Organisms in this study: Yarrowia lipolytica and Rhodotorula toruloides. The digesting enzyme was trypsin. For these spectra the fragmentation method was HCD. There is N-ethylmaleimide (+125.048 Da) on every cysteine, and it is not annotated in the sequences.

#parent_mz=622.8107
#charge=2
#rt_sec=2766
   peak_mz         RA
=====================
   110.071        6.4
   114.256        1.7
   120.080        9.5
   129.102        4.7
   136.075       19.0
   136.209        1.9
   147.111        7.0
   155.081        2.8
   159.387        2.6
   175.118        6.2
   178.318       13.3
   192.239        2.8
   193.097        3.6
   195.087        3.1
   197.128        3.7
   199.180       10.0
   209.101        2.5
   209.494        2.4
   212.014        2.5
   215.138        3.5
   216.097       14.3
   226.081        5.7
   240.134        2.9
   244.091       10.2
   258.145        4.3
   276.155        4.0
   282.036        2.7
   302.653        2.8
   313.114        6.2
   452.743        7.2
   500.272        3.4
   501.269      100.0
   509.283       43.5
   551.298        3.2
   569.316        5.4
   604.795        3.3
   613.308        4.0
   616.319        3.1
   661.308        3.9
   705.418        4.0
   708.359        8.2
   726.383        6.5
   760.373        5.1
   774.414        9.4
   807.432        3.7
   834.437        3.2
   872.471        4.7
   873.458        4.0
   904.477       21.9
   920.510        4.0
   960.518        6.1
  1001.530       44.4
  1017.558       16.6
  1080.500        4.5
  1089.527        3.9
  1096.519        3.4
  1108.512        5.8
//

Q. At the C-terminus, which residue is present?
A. Lysine, symbol K.

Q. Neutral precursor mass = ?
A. The expression (m/z − 1.00728) × 2 evaluates to 1243.607 Da.

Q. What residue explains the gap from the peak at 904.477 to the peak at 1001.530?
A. With a residue mass of 97.053, proline (P) matches the gap of 97.053.

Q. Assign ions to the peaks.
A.
  147.111 y1
  276.155 y2
  708.359 y6
  807.432 y7
  904.477 y8
  452.743 y8^2
  1001.530 y9
  501.269 y9^2
  244.091 b2
  129.102 y1-18
  258.145 y2-18
  226.081 b2-18
  1080.500 b10-18
  216.097 a2
  197.128 internal-PV
  120.080 immonium F

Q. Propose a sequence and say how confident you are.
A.
1) NEPPVGFVEEK | 99%

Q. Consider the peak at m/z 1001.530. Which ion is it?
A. The peak at m/z 1001.530 is assigned to y9, which represents the last 9 residues (PPVGFVEEK), charge 1+.

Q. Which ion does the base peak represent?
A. It is y9^2 at m/z 501.269: the last 9 residues (PPVGFVEEK), charge 2+.

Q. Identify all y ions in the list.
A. y1, y2, y6, y7, y8 and y9.